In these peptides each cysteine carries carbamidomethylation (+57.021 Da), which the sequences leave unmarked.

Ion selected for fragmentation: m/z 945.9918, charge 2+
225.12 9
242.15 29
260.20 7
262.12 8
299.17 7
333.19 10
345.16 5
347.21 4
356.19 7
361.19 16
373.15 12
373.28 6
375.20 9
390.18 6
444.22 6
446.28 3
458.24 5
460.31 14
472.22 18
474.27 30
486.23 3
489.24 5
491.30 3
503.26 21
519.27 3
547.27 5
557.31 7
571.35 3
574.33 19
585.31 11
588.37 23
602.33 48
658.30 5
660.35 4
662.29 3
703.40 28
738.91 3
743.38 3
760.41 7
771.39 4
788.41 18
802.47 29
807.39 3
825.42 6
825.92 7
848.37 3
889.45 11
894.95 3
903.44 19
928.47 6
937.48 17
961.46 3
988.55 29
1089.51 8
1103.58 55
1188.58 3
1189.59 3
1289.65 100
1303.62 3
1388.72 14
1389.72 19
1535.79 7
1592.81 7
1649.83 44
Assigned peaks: 260.20 -> y2, 373.28 -> y3, 460.31 -> y4, 588.37 -> y5, 703.40 -> y6, 802.47 -> y7, 988.55 -> y8, 1103.58 -> y9, 1289.65 -> y10, 1388.72 -> y11, 1535.79 -> y12, 1592.81 -> y13, 1649.83 -> y14, 825.42 -> y14²⁺, 889.45 -> y15²⁺, 242.15 -> b2, 299.17 -> b3, 356.19 -> b4, 503.26 -> b5, 602.33 -> b6, 788.41 -> b7, 903.44 -> b8, 1089.51 -> b9, 1188.58 -> b10, 225.12 -> b2-NH3, 486.23 -> b5-NH3, 585.31 -> b6-NH3, 574.33 -> a6, 760.41 -> a7, 937.48 -> parent-NH3²⁺, 262.12 -> internal GGF, 361.19 -> internal GGFV, 390.18 -> internal QGGF, 825.92 -> y14²⁺+i, 1189.59 -> b10+i, 1389.72 -> y11+i
Candidate: LQGGFVWDWVDQSLIK
P(correct): 0.99
Formula: C90H131N21O24
Precursor mass error: +0.8 ppm
Explained intensity: 80%
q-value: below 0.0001
Protein match: Beta-galactosidase (lacZ, P00722)
Species: Escherichia coli
Measured neutral mass: 1889.969 Da

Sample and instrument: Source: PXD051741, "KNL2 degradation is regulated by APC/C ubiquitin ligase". Organism: Arabidopsis thaliana. Conditions of this sample: extract: IgG bead affinity purification, in-gel tryptic digest. Enzymatic digestion was performed using trypsin. These spectra were measured on maXis.